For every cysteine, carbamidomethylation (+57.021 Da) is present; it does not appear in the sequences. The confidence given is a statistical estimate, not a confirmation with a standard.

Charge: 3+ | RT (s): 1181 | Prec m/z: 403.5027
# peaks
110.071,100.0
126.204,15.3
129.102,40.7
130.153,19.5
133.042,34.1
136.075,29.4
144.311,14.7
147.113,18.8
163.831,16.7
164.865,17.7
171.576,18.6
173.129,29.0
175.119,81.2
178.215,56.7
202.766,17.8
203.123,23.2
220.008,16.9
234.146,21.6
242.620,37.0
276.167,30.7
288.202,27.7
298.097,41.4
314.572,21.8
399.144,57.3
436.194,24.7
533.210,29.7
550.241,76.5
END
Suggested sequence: CHTIM(+15.99)NCTR, probability 99%
Modifications: oxidation on M5
Chemical formula: C45H77N17O16S3
Theoretical neutral mass: 1207.4896 Da
Intensity explained: 52%
Backbone bonds with an ion: 6 of 8
Protein match: Succinate dehydrogenase [ubiquinone] iron-sulfur subunit, mitochondrial (SDHB, P21912)
Position in protein: 243-251
Organism: Homo sapiens
Annotated peaks:
ion	m/z
imm H	110.071
a1	133.042
y1	175.119
y2	276.167
b2	298.097
b3	399.144
y3	436.194
y4-NH3	533.210
y4	550.241

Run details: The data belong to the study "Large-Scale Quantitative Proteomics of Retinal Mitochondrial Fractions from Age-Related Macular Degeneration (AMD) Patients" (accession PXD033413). The sample was sourced from Homo sapiens. The sample: material: retinal pigment epithelium, organelle-enriched fraction; clinical group: early AMD (Minnesota Grading System stage 2). Proteins were digested with trypsin. Instrument: Orbitrap Fusion Lumos.